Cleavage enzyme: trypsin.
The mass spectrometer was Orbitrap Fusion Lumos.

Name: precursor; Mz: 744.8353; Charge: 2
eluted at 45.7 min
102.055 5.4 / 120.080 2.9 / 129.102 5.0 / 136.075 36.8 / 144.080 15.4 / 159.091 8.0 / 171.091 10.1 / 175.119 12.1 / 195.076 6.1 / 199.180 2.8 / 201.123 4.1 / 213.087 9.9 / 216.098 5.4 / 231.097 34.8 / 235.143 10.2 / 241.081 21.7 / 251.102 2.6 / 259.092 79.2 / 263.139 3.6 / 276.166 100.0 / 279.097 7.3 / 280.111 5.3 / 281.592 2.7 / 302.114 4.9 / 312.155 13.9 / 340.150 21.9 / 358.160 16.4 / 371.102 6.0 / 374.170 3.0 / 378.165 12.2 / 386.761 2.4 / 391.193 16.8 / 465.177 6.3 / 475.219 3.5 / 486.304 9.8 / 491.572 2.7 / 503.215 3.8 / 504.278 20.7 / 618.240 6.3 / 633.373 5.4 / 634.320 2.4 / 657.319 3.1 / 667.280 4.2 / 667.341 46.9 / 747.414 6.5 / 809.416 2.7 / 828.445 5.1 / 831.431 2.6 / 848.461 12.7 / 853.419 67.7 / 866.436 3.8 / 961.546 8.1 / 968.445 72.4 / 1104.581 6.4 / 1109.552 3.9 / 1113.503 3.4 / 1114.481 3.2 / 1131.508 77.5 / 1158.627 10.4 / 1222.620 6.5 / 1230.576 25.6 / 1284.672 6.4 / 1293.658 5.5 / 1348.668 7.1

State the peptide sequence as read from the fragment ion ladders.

The precursor's neutral mass is 1487.656 Da, given m/z 744.8353 and charge 2+.

Stepping through the y ions from the C-terminus, beginning from water plus a proton (19.018):
y1 175.119: +156.101 = R
y2 276.166: +101.047 = T
y3 391.193: +115.027 = D
y4 504.278: +113.085 = L/I
y5 667.341: +163.063 = Y
y6 853.419: +186.078 = W
y7 968.445: +115.026 = D
y8 1131.508: +163.063 = Y
y9 1230.576: +99.068 = V
Gap from the last y ion to MH+: 258.09 = a gap consistent with E + E

The b ions, taken from the N-terminus, build up from a proton (1.007):
b2 259.092: +258.085 = a gap consistent with E + E
b3 358.160: +99.068 = V

Combined: [gap 258.085]VYDWYLDTR. These steps give only the mass of each gap. L stands for leucine or isoleucine, which have the same mass.

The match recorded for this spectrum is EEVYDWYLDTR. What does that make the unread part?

258.085: EE, 258.085 by calculation
Total: 1487.657 Da calculated, 1487.656 Da from the precursor.

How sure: 0.99
Assigned peaks: 175.119 (y1), 276.166 (y2), 391.193 (y3), 504.278 (y4), 667.341 (y5), 853.419 (y6), 968.445 (y7), 1131.508 (y8), 1230.576 (y9), 259.092 (b2), 358.160 (b3), 374.170 (y3-NH3), 1113.503 (y8-H2O), 1114.481 (y8-NH3), 241.081 (b2-H2O), 340.150 (b3-H2O), 503.215 (b4-H2O), 618.240 (b5-H2O), 102.055 (a1), 231.097 (a2), 235.143 (int(VY-CO)), 251.102 (int(YD-CO)), 263.139 (int(VY)), 279.097 (int(YD)), 302.114 (int(DW)), 378.165 (int(VYD)), 465.177 (int(YDW)), 136.075 (imm. Y), 159.091 (imm. W)